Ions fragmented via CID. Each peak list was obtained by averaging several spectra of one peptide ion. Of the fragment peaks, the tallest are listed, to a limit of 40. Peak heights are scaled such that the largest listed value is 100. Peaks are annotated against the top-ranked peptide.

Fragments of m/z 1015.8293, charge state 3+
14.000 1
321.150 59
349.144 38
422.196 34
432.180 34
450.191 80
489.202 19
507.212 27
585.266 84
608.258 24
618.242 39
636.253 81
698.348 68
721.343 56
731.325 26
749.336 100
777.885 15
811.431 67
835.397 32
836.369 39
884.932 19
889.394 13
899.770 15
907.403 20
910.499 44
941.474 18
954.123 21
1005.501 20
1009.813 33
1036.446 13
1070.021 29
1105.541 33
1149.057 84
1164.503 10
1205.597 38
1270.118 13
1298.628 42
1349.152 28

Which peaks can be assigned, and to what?
y5 585.266, y6 +L 698.348, y7 +I 811.431, y8 +V 910.499, y12 2+ 721.343, y13 2+ +I 777.885, y14 2+ +D 835.397, y15 2+ +V 884.932, y16 2+ +L 941.474, y17 2+ +Q 1005.501, y18 2+ +E 1070.021, y19 2+ +A 1105.541, y20 2+ +S 1149.057, y21 2+ +I 1205.597, y22 2+ +E 1270.118, y23 2+ +G 1298.628, y24 2+ +T 1349.152, y25 3+ +Y 954.123, b4 349.144, b5 +T 450.191, b6 +G 507.212, b7 +E 636.253, b8 +I 749.336, b9 +S 836.369, b10 +A 907.403, b11 +E 1036.446, b12 +Q 1164.503, b5-H2O 432.180, b6-H2O 489.202, b7-H2O 618.242, b8-H2O 731.325, b10-H2O 889.394, a4 321.150, a5 422.196, a7 608.258, prec-H2O 3+ 1009.813

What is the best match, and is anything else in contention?
GGAYTGEISAEQLVDIGC(+57.02)QWVILGHSER (firm)